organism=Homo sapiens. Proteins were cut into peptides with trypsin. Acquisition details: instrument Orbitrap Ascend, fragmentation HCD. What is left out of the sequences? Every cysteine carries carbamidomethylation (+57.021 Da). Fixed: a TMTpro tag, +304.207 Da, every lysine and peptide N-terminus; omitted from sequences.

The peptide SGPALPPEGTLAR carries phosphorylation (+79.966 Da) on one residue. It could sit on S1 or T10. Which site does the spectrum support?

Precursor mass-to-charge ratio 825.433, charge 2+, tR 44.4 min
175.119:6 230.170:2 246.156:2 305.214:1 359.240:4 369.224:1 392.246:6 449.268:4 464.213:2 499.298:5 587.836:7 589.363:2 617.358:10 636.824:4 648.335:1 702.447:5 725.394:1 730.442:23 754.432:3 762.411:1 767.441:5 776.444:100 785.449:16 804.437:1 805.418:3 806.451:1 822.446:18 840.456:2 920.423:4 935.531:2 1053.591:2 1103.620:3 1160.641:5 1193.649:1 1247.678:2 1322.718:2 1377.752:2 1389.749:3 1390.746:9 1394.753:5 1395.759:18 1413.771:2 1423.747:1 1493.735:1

The modified residue is T10: SGPALPPEGT[+79.9663]LAR. T10 fits b1 at 392.246, b4 at 617.358 and b5 at 730.442; the alternative, S1, fails to.

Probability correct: 99%
Fragment matches: y1 = 175.119, y2 = 246.156, intact tag = 305.214, y3 = 359.240, b1 = 392.246, b2 = 449.268, y5-H3PO4 = 499.298, a4 = 589.363, b4 = 617.358, a5 = 702.447, y7-H3PO4 = 725.394, b5 = 730.442, precursor-H3PO4²⁺ = 776.444, y8-H3PO4 = 822.446, y8 = 920.423, y9-H3PO4 = 935.531, b8 = 1053.591, y11-H3PO4 = 1103.620, y12-H3PO4 = 1160.641, b10-H3PO4 = 1193.649